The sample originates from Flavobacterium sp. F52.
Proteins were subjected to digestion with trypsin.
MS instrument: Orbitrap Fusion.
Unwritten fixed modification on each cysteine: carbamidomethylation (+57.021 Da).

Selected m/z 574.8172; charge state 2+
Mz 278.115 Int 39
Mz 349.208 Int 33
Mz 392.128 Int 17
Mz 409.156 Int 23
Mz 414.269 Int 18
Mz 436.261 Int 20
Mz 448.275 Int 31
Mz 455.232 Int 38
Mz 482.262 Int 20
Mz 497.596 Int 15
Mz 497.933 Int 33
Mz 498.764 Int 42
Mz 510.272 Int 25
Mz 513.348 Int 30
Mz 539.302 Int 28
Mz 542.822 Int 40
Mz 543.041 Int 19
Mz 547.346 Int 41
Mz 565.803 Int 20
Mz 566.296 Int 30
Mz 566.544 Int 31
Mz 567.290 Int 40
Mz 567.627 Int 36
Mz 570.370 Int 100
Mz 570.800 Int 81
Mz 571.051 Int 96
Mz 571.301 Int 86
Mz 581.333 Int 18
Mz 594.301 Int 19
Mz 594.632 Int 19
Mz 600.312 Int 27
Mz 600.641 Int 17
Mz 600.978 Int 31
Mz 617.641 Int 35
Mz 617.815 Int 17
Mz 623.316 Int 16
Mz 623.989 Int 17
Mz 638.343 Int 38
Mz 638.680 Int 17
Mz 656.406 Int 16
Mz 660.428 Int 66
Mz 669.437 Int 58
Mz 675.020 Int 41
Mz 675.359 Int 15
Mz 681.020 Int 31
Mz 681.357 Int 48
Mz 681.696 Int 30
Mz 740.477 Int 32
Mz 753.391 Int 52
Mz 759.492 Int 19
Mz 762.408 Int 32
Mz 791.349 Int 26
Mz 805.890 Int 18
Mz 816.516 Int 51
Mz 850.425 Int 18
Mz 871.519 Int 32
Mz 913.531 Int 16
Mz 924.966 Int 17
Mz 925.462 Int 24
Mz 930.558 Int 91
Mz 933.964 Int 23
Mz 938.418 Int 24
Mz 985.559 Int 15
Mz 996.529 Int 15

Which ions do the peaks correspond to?
* 513.348 = y4
* 570.370 = y5 +G
* 740.477 = y7 +VA
* 871.519 = y8 +M
* 436.261 = y8++
* 985.559 = y9 +N
* 278.115 = b2 +YN
* 409.156 = b3 +M
* 392.128 = b3-NH3
* 565.803 = parent-H2O++
* 566.296 = parent-NH3++

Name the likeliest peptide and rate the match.
YNMVAGPIRK
ID confidence: 95%

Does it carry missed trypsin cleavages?
1: after R9.

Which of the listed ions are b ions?
b2 and b3.

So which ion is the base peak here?
For m/z 570.370, the assignment is y5: the last 5 residues (GPIRK), charge 1+.